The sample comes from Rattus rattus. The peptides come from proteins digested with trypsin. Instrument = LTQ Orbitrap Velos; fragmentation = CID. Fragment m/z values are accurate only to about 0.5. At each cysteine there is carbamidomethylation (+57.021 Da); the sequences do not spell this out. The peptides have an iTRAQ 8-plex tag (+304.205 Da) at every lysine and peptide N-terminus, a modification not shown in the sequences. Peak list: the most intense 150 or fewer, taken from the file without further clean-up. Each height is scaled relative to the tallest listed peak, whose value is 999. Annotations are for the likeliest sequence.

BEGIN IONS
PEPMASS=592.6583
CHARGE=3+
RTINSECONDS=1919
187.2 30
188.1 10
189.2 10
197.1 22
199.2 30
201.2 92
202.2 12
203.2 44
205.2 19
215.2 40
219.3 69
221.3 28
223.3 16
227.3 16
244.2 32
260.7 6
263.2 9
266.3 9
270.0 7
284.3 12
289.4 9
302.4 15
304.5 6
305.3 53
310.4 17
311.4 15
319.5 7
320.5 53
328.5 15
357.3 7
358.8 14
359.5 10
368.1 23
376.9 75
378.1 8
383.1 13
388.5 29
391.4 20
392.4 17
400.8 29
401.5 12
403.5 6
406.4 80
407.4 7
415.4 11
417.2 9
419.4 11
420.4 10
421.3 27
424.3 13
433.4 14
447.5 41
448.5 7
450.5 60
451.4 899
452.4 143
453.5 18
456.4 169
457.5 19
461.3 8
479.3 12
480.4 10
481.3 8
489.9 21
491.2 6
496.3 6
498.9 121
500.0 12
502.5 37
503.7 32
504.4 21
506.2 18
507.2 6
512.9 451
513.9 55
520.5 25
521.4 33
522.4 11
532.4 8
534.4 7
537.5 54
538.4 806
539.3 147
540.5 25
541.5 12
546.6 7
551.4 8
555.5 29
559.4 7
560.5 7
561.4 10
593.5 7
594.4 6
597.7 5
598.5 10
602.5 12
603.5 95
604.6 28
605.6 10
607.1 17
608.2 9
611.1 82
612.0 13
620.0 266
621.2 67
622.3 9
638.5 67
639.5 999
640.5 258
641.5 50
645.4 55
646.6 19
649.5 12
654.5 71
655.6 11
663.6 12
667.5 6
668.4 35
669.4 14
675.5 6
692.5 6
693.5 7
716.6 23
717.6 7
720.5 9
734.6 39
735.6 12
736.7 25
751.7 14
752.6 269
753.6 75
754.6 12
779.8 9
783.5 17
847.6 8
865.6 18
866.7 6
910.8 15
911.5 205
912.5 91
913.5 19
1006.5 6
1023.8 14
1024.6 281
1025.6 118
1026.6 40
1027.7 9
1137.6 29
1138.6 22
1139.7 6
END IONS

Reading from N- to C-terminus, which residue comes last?
Residue: lysine (K).

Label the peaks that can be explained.
376.9 -> y4^2, 406.4 -> b1, 407.4 -> b1 isotope, 451.4 -> y1, 452.4 -> y1 isotope, 456.4 -> b5^2, 512.9 -> b6^2, 520.5 -> y2-H2O, 521.4 -> b2, 522.4 -> b2 isotope, 538.4 -> y2, 539.3 -> y2 isotope, 611.1 -> b8-H2O^2, 620.0 -> b8^2, 639.5 -> y3, 640.5 -> y3 isotope, 668.4 -> b3, 669.4 -> b3 isotope, 734.6 -> y4-H2O, 735.6 -> y4-H2O isotope, 752.6 -> y4, 753.6 -> y4 isotope, 911.5 -> b5, 912.5 -> b5 isotope, 1024.6 -> b6, 1025.6 -> b6 isotope, 1137.6 -> b7, 1138.6 -> b7 isotope

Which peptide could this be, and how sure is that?
TDM[Oxidation]DQIITSK (firm, 99%)

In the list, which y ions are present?
y1, y2, y3 and y4.

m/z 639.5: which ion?
The signal at m/z 639.5 corresponds to y3, namely the last 3 residues (TSK), charge 1+.

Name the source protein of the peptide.
Protein Niban 2 (Niban2, B4F7E8, Rattus norvegicus), residues 307 to 316.